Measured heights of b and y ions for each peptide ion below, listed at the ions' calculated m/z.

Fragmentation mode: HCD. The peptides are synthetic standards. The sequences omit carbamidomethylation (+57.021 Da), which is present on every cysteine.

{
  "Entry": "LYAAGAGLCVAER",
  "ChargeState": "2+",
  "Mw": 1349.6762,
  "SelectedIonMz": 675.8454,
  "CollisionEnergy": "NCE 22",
  "mz_array": [175.119,277.155,304.162,348.192,375.199,419.229,438.224,466.735,474.267,476.250,502.253,537.772,547.287,604.309,619.303,634.298,717.393,747.382,804.403,875.440,877.424,932.462,976.492,1003.499,1047.529,1074.536,1176.572,1237.599],
  "intensity_array": [7,77,9,78,17,35,1,7,9,18,15,65,40,10,19,39,13,18,98,31,3,100,5,57,4,71,2,2],
  "annotation": ["y1","b2","y2","b3","y3","b4","y8++","y9++","y4","b5","y10++","y11++","b6","b7","y12++","y5","b8","y6","y7","y8","b9","y9","b10","y10","b11","y11","b12","y12"]
}

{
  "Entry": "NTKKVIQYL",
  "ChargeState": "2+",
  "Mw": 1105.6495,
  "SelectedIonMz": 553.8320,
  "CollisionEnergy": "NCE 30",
  "mz_array": [132.102,216.098,295.165,342.724,344.193,406.753,423.224,446.287,472.288,488.285,496.811,571.356,684.440,763.471,812.499,891.566,975.562,992.614],
  "intensity_array": [20,28,100,4,4,11,19,6,9,26,15,20,26,13,44,22,6,4],
  "annotation": ["y1","b2","y2","b6++","b3","b7++","y3","y7++","b4","b8++","y8++","b5","b6","y6","b7","y7","b8","y8"]
}

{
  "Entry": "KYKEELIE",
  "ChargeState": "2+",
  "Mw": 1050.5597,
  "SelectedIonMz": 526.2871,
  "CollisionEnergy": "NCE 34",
  "mz_array": [148.060,261.145,292.166,339.676,396.219,420.261,452.761,462.240,549.303,632.314,678.346,760.409,791.430,904.514,923.472],
  "intensity_array": [100,32,7,2,21,4,9,1,2,1,9,4,40,8,6],
  "annotation": ["y1","y2","b2","b5++","b6++","b3","b7++","y7++","b4","y5","b5","y6","b6","b7","y7"]
}

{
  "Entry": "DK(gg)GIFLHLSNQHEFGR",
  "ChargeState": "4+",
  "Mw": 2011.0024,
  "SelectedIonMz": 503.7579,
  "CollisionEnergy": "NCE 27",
  "mz_array": [232.140,323.159,358.172,379.209,408.867,415.194,444.210,446.562,463.248,487.726,495.585,502.260,508.251,528.278,533.279,544.268,545.274,552.286,612.797,613.304,632.999,645.310,669.339,675.346,684.357,742.873,788.430,799.415,827.926,974.444,1087.528],
  "intensity_array": [1,5,7,11,13,1,2,5,8,14,18,2,16,2,5,25,7,100,27,19,3,6,8,4,3,12,2,1,5,4,1],
  "annotation": ["y2","y5++","b2","y3","y10+++","b3","y7++","y11+++","b7++","y8++","y12+++","b12+++","y4","b4","y13+++","y9++","b13+++","y14+++","y10++","b15+++","y15+++","y5","y11++","b5","b11++","y12++","b6","y13++","y14++","y8","y9"]
}

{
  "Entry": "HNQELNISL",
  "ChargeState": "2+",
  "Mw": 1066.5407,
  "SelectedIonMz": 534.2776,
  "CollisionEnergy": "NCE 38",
  "mz_array": [110.071,132.102,219.134,252.109,255.109,311.651,380.168,425.214,509.210,622.294,736.337,849.421],
  "intensity_array": [29,33,52,36,6,1,22,2,74,45,100,9],
  "annotation": ["Imm-H","y1","y2","b2","b4++","b5++","b3","b7++","b4","b5","b6","b7"]
}

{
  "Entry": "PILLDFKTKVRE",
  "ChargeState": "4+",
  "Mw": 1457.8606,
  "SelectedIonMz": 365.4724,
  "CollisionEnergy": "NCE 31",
  "mz_array": [148.060,211.144,266.166,303.184,304.162,316.690,324.228,380.737,403.230,437.312,454.272,511.785,531.325,552.339,568.327,624.869,632.373,760.468,907.536,1022.563],
  "intensity_array": [3,100,3,73,25,23,65,75,46,7,65,44,37,11,41,24,98,17,7,5],
  "annotation": ["y1","b2","y4++","y7+++","y2","y5++","b3","y6++","y3","b4","y7++","y8++","y4","b5","y9++","y10++","y5","y6","y7","y8"]
}

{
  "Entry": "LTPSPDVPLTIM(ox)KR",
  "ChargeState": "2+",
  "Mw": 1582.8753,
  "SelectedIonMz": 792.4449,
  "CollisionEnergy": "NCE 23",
  "mz_array": [215.139,399.224,593.337,636.853,685.379,710.372,735.903,874.518,973.586,1185.666,1272.698,1369.751],
  "intensity_array": [3,2,15,2,100,3,6,12,2,7,1,3],
  "annotation": ["b2","b4","y10++","y11++","y12++","b7","y13++","y7","y8","y10","y11","y12"]
}

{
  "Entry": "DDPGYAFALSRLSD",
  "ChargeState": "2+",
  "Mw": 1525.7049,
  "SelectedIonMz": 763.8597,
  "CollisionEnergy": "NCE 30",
  "mz_array": [221.077,231.061,328.114,334.161,385.135,490.262,548.199,577.294,619.236,648.833,690.378,761.415,766.304,837.341,908.484,950.425,979.521,1142.584,1193.559,1199.605,1296.658],
  "intensity_array": [7,7,3,2,30,11,24,38,21,66,37,64,9,7,91,2,100,18,4,23,8],
  "annotation": ["y2","b2","b3","y3","b4","y4","b5","y5","b6","y12++","y6","y7","b7","b8","y8","b9","y9","y10","b11","y11","y12"]
}

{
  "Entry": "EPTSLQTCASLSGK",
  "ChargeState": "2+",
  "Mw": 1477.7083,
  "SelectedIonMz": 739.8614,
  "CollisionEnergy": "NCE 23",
  "mz_array": [147.113,204.134,291.166,404.250,491.282,562.320,576.290,626.814,675.340,722.350,823.398,951.456,1064.541,1151.573,1252.620],
  "intensity_array": [5,26,47,16,21,16,5,16,11,79,95,100,26,11,5],
  "annotation": ["y1","y2","y3","y4","y5","y6","y11++","y12++","y13++","y7","y8","y9","y10","y11","y12"]
}

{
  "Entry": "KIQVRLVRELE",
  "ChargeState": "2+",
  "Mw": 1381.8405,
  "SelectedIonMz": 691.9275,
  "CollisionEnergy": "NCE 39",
  "mz_array": [148.060,242.186,261.145,370.245,457.775,469.313,497.338,507.309,546.288,561.859,618.401,625.414,645.357,738.498,758.441,837.567,1013.610,1141.669],
  "intensity_array": [58,38,33,25,8,12,100,17,33,96,33,33,42,8,83,25,4,8],
  "annotation": ["y1","b2","y2","b3","y7++","b4","b8++","y8++","y4","b9++","b10++","b5","y5","b6","y6","b7","y8","y9"]
}

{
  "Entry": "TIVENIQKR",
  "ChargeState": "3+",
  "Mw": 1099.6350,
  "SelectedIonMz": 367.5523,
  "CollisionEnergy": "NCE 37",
  "mz_array": [175.119,215.139,272.682,303.214,329.703,394.225,431.272,443.759,544.357,658.399,670.377,787.442,886.510],
  "intensity_array": [100,7,2,27,4,5,36,2,22,52,2,33,4],
  "annotation": ["y1","b2","y4++","y2","y5++","y6++","y3","y7++","y4","y5","b6","y6","y7"]
}

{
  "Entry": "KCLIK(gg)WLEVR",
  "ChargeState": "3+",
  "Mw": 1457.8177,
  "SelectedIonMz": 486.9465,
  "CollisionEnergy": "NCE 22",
  "mz_array": [175.119,258.661,274.187,289.133,351.700,379.223,402.217,403.230,472.263,472.769,515.301,516.314,528.805,529.311,585.853,593.326,642.860,665.869,702.393,757.439,943.518,944.531,1057.615],
  "intensity_array": [7,4,22,4,11,38,13,74,38,77,68,100,29,33,4,7,2,8,81,16,5,4,1],
  "annotation": ["y1","y4++","y2","b2","y5++","b5++","b3","y3","b6++","y6++","b4","y4","b7++","y7++","y8++","b8++","b9++","y9++","y5","b5","b6","y6","y7"]
}

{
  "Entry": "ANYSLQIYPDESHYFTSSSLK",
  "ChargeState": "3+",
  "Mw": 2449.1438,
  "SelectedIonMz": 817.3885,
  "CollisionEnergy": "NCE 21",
  "mz_array": [186.087,349.151,436.183,535.269,549.267,578.785,622.341,643.307,677.325,700.820,749.346,769.409,790.409,830.878,887.420,932.472,951.449,953.473,1007.991,1051.507,1133.039,1156.563,1285.606,1497.686,1660.749],
  "intensity_array": [32,17,11,1,8,1,1,3,11,3,54,2,13,100,56,1,48,4,24,31,12,1,1,10,3],
  "annotation": ["b2","b3","b4","y9++","b5","y10++","y6","y11++","b6","y12++","y13++","y7","b7","y14++","y15++","y8","y16++","b8","y17++","y18++","y19++","y10","y11","y13","y14"]
}

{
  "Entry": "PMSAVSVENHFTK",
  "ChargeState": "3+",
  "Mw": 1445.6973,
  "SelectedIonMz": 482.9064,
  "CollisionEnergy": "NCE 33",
  "mz_array": [147.113,229.101,248.160,316.133,323.669,387.170,388.190,395.229,437.725,481.241,486.238,530.775,532.288,573.270,609.809,646.331,775.373,874.442,961.474,1060.542,1131.579],
  "intensity_array": [26,31,19,17,4,31,3,27,10,21,13,11,23,12,15,27,67,25,100,20,5],
  "annotation": ["y1","b2","y2","b3","y5++","b4","y6++","y3","y7++","y8++","b5","y9++","y4","b6","y11++","y5","y6","y7","y8","y9","y10"]
}